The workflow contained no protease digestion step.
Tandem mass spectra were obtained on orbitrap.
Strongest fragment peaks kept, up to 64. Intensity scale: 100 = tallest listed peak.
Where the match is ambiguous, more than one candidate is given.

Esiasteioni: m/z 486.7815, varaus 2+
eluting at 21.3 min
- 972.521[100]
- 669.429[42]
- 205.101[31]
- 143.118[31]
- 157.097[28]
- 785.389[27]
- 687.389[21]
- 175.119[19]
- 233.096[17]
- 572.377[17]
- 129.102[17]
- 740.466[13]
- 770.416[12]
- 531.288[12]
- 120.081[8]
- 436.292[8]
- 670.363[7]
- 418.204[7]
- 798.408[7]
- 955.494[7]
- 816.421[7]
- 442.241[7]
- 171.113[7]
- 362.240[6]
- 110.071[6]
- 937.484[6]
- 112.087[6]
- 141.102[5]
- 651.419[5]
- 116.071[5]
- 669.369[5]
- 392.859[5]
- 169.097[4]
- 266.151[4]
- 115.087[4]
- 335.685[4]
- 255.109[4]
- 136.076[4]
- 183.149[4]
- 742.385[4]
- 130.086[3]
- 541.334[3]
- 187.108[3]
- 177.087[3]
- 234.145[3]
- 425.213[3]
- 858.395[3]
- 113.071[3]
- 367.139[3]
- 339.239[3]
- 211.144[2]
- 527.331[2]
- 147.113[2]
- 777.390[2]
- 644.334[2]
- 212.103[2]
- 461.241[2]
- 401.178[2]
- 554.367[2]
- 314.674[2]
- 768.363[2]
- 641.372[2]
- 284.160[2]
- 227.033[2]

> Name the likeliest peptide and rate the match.
* TMAPPIKSK (very high)

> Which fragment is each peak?
y1-18 = 129.10, y1-17 = 130.09, y1 = 147.11, a2 = 205.10, b2 = 233.10, y2 = 234.15, internal-APP = 266.15, internal-PIK = 339.24, y3 = 362.24, internal-PPIK = 436.29, y5-18 = 554.37, y5 = 572.38, y6-18 = 651.42, y6 = 669.43, y7 = 740.47